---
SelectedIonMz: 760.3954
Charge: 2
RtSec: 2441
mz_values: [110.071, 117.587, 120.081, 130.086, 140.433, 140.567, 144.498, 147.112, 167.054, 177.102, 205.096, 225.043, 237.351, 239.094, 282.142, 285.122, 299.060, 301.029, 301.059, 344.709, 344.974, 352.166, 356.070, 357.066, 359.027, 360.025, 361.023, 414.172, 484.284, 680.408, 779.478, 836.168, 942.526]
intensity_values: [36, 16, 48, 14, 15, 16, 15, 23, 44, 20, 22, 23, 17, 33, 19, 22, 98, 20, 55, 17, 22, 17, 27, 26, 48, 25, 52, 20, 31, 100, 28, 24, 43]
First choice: FGSSAQYVPVHSIK (highly likely, 90%)
Mods: none; Molecular formula: C70H106N18O20; Intensity explained: 35%; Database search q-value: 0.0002; Measured neutral mass: 1518.776 Da
Ions assigned: [(147.112, "y1"), (484.284, "y4"), (680.408, "y6"), (779.478, "y7"), (942.526, "y8"), (205.096, "b2"), (130.086, "y1-NH3"), (177.102, "a2"), (110.071, "imm H"), (120.081, "imm F")]

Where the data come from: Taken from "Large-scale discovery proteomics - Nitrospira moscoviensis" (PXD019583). Sample from Nitrospira moscoviensis. Conditions of this sample: run type: fraction series; strain: M-1; genome: NZ_CP011801.1; material: cells; medium: NOB mineral salts medium with nitrite; setting: membrane bioreactor, steady state; extract: soluble protein fraction, high pH reversed-phase fractionated; fraction: high pH fraction 5. Digestion: trypsin. Analysis was carried out on Q Exactive.